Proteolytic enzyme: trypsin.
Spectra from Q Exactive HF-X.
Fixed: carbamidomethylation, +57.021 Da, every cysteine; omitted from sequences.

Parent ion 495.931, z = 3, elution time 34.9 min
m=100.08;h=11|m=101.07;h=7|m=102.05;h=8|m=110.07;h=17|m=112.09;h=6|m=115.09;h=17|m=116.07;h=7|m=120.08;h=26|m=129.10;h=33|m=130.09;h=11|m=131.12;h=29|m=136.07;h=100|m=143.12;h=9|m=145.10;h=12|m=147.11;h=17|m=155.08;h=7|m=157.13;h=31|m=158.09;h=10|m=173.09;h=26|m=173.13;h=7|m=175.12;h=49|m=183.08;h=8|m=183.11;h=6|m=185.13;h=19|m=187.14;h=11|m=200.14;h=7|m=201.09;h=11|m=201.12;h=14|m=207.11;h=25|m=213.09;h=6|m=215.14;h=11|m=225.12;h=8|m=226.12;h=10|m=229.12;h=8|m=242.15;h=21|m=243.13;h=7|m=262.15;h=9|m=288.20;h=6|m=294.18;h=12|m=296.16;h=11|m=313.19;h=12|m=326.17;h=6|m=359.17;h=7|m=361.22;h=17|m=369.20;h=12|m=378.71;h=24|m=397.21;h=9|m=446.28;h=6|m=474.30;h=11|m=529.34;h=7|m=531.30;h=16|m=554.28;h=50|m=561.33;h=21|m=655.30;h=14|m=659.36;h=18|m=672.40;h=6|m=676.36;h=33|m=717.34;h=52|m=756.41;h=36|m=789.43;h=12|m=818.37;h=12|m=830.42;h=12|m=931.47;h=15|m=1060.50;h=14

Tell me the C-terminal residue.
Arginine [R].

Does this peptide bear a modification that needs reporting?
Modifications to report: none.

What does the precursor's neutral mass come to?
It comes to 1484.771 Da, via (m/z − 1.00728) × 3.

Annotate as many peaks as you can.
* 136.07 = immonium Y
* 717.34 = y6
* 554.28 = y5
* 175.12 = y1
* 242.15 = b2
* 110.07 = immonium H
* 931.47 = y8
* 1060.50 = y9
* 313.19 = b3
* 369.20 = y3
* 830.42 = y7
* 296.16 = b3-NH3
* 158.09 = y1-NH3
* 102.05 = immonium E
* 225.12 = b2-NH3
* 101.07 = immonium Q
* 359.17 = y6^2+
* 112.09 = immonium R-NH3

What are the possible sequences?
LQAIETLYGQGHR, probability 99%